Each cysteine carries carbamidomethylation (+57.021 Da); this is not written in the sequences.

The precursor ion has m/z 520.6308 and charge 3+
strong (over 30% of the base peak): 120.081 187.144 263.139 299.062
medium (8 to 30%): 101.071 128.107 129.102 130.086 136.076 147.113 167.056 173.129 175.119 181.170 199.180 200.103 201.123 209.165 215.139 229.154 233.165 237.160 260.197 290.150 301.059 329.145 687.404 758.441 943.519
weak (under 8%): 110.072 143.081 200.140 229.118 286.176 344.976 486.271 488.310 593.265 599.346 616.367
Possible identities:
1) TIAAFLGGAAAQEVIK - 0.99
PTMs: none
Formula: C71H118N18O21
Calculated mass: 1558.8719 Da
Mass error: -0.8 ppm
Bond coverage: 9 of 15
Protein: NEDD8-activating enzyme E1 regulatory subunit (NAE1, Q13564)
Location: 492-507
Precursor neutral mass: 1558.871 Da
Peak identities:
101.071: imm. Q
120.081: imm. F
129.102: y1-H2O
130.086: y1-NH3
143.081: int AA
147.113: y1
187.144: a2
200.103: int AQ
201.123: int EV-CO
215.139: b2
229.118: int EV
260.197: y2
286.176: b3
290.150: int AAF
329.145: int AQE
486.271: b5-H2O
488.310: y4
616.367: y5
687.404: y6
758.441: y7
943.519: y10

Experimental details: The sample was prepared from Homo sapiens. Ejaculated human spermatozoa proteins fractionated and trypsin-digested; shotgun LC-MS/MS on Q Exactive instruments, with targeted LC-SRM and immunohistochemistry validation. Recorded for this sample: material: ejaculated spermatozoa. Fragmentation = HCD.